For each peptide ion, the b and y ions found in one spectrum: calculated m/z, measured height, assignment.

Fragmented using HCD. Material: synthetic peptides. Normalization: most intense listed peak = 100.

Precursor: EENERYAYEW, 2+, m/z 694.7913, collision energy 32
peak 205.097 / 88 [y1]; peak 259.092 / 10 [b2]; peak 334.140 / 8 [y2]; peak 373.135 / 1 [b3]; peak 411.175 / 2 [b6 2+];
peak 446.693 / 4 [b7 2+]; peak 497.203 / 3 [y3]; peak 528.225 / 1 [b8 2+]; peak 658.279 / 21 [b5]; peak 821.342 / 14 [b6];
peak 887.405 / 8 [y6]; peak 892.380 / 65 [b7]; peak 1016.447 / 7 [y7]; peak 1055.443 / 81 [b8]; peak 1130.490 / 30 [y8];
peak 1184.485 / 100 [b9]; peak 1259.533 / 3 [y9]

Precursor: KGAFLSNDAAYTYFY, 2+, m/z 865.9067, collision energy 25
peak 182.081 / 11 [y1]; peak 329.150 / 100 [y2]; peak 404.229 / 3 [b4]; peak 452.730 / 2 [b9 2+]; peak 488.248 / 7 [b10 2+];
peak 492.213 / 12 [y3]; peak 517.313 / 7 [b5]; peak 569.780 / 19 [b11 2+]; peak 593.261 / 8 [y4]; peak 604.345 / 3 [b6];
peak 620.304 / 44 [b12 2+]; peak 701.836 / 8 [b13 2+]; peak 718.388 / 3 [b7]; peak 756.324 / 5 [y5]; peak 775.370 / 13 [b14 2+];
peak 904.452 / 11 [b9]; peak 975.489 / 38 [b10]; peak 1138.553 / 32 [b11]; peak 1239.600 / 40 [b12]; peak 1402.664 / 41 [b13]

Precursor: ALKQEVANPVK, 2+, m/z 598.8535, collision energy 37
peak 147.113 / 40 [y1]; peak 185.128 / 15 [b2]; peak 246.181 / 12 [y2]; peak 313.223 / 6 [b3]; peak 343.234 / 100 [y3];
peak 427.740 / 6 [b8 2+]; peak 441.282 / 20 [b4]; peak 457.277 / 29 [y4]; peak 476.267 / 4 [b9 2+]; peak 506.793 / 35 [y9 2+];
peak 528.314 / 33 [y5]; peak 563.335 / 3 [y10 2+]; peak 570.325 / 9 [b5]; peak 627.382 / 30 [y6]; peak 669.393 / 12 [b6];
peak 740.430 / 13 [b7]; peak 756.425 / 65 [y7]; peak 854.473 / 33 [b8]; peak 884.484 / 70 [y8]; peak 951.526 / 3 [b9];
peak 1012.579 / 30 [y9]

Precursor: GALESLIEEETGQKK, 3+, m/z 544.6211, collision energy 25
peak 129.066 / 11 [b2]; peak 147.113 / 1 [y1]; peak 242.150 / 12 [b3]; peak 275.208 / 1 [y2]; peak 281.171 / 1 [y5 2+];
peak 345.693 / 1 [y6 2+]; peak 371.193 / 4 [b4]; peak 410.214 / 1 [y7 2+]; peak 458.225 / 1 [b5]; peak 460.288 / 1 [y4];
peak 474.735 / 2 [y8 2+]; peak 531.277 / 9 [y9 2+]; peak 561.336 / 1 [y5]; peak 571.309 / 1 [b6]; peak 587.819 / 9 [y10 2+];
peak 631.335 / 77 [y11 2+]; peak 690.378 / 1 [y6]; peak 695.857 / 100 [y12 2+]; peak 752.399 / 89 [y13 2+]; peak 787.917 / 1 [y14 2+];
peak 813.435 / 1 [b8]; peak 819.421 / 2 [y7]; peak 948.463 / 3 [y8]; peak 1061.547 / 1 [y9]; peak 1174.631 / 1 [y10];
peak 1229.590 / 1 [b12]; peak 1261.663 / 1 [y11]